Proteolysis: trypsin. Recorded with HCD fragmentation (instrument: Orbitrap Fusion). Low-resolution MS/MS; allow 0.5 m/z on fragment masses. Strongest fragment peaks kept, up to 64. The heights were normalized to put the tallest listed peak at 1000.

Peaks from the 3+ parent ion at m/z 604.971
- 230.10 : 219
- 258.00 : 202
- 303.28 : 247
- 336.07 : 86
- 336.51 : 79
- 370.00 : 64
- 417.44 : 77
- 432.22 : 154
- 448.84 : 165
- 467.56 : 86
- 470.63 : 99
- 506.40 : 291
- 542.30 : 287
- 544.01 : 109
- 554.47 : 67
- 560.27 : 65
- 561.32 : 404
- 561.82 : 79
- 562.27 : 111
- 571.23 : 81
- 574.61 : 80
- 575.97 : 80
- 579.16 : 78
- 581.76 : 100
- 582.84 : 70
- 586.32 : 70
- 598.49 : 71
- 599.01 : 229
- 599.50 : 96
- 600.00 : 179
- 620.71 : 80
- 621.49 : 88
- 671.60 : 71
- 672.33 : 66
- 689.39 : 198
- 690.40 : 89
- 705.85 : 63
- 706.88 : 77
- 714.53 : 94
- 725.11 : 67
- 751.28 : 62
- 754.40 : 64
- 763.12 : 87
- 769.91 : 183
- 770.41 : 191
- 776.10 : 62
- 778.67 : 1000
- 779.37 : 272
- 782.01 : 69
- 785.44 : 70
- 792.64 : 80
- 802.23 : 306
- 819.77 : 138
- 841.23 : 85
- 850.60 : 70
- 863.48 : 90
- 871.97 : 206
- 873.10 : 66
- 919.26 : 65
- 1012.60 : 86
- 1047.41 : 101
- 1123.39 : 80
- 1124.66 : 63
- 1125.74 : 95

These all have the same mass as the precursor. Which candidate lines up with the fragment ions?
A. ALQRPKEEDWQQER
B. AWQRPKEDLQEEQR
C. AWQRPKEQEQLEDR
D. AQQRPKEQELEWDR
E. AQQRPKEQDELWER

(B)

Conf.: near certain, 99%
Peak annotations: 230.10 is a2, 258.00 is b2, 303.28 is y2, 432.22 is y3, 448.84 is b7++, 506.40 is b8++, 542.30 is b4, 561.32 is y4, 599.01 is p-H2O+++, 672.33 is y5-NH3, 689.39 is y5, 690.40 is y5 isotope, 714.53 is y11++, 778.67 is y12++, 785.44 is y6-NH3, 802.23 is y6, 819.77 is b13++, 1124.66 is b9